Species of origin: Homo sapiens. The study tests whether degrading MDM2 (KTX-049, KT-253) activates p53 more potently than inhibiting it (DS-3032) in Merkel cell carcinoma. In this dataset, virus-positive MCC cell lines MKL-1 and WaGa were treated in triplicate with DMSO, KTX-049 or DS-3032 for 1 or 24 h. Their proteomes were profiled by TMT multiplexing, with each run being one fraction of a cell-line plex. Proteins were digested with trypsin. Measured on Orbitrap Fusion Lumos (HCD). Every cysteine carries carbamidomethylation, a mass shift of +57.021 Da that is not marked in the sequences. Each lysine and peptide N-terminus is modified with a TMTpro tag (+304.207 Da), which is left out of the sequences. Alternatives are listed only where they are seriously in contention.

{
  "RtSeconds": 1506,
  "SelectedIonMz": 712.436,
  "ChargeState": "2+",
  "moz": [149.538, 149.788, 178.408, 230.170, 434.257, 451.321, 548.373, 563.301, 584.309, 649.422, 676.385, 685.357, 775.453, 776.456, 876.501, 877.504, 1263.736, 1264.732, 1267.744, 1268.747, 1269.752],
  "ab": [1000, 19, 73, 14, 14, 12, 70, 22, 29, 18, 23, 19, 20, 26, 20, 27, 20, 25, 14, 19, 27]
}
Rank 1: EEIVTPK
Estimated probability: 0.90
PTMs: only the fixed ones | Cleavages seen: 6 of 6 | Protein match: Cyclin-dependent kinase 12 (CDK12, Q9NYV4) | Protein positions: 510-516 | Organism: Homo sapiens | Measured neutral mass: 1422.857 Da | Stretches of unproven order: none
Annotated peaks:
434.257	b1
451.321	y1
548.373	y2
563.301	b2
649.422	y3
676.385	b3
775.453	b4
876.501	b5